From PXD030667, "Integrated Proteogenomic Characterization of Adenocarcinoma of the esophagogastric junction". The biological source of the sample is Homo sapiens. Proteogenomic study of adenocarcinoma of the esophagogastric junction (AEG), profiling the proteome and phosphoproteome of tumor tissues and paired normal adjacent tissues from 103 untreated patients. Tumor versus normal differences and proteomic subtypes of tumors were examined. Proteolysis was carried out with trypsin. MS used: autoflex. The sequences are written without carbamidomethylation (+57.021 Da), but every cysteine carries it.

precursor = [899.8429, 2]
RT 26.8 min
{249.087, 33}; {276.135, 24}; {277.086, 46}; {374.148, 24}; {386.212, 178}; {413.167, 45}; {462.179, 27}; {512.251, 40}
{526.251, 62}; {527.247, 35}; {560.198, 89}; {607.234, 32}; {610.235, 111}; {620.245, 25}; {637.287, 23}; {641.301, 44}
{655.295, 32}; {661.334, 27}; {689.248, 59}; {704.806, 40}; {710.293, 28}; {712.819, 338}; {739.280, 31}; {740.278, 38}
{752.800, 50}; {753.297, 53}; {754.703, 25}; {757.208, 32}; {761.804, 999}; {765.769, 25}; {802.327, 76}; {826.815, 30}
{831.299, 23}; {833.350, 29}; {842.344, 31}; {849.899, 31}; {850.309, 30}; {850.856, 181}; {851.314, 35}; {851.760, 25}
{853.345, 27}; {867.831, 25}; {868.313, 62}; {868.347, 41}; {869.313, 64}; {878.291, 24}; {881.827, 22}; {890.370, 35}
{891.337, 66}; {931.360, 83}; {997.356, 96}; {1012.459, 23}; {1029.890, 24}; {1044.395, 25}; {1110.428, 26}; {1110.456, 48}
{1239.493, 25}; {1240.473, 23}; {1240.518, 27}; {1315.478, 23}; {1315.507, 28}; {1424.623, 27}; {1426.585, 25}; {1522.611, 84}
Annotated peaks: 761.804 y14++, 712.819 y14-H3PO4++, 850.856 prec-H3PO4++, 386.212 y4, 610.235 y6, 997.356 y9, 560.198 b5, 1522.611 y14, 931.360 b8, 802.327 b7, 891.337 prec-NH3++, 869.313 y8 isotope, 526.251 int(PGEEL), 868.313 y8, 689.248 b6, 753.297 y14-NH3++, 752.800 y14-H2O++, 1110.456 y10, 277.086 b2, 413.167 int(EPGE), 641.301 y7-H3PO4, 512.251 y6-H3PO4, 249.087 a2, 655.295 int(PGEELE), 739.280 y7, 850.309 y8-H2O, 1315.507 b12-H3PO4, 1424.623 y14-H3PO4, 620.245 y11++, 1239.493 y11, 1012.459 y10-H3PO4
Top hit: M(+15.99)EPGEELEEEGS(+79.97)PGGR, probability 0.99
Modifications: oxidation on M1 and phosphorylation on S12
Chemical formula: C68H108N19O34PS
Monoisotopic mass: 1797.6764 Da
Error: -2.9 ppm
Cleavages seen: 8 of 15
Source protein: UPF0696 protein C11orf68 (C11orf68, Q9H3H3)
Order not fixed by the main ion series: M1-E2, P3-E5, G11-S12, P13-R16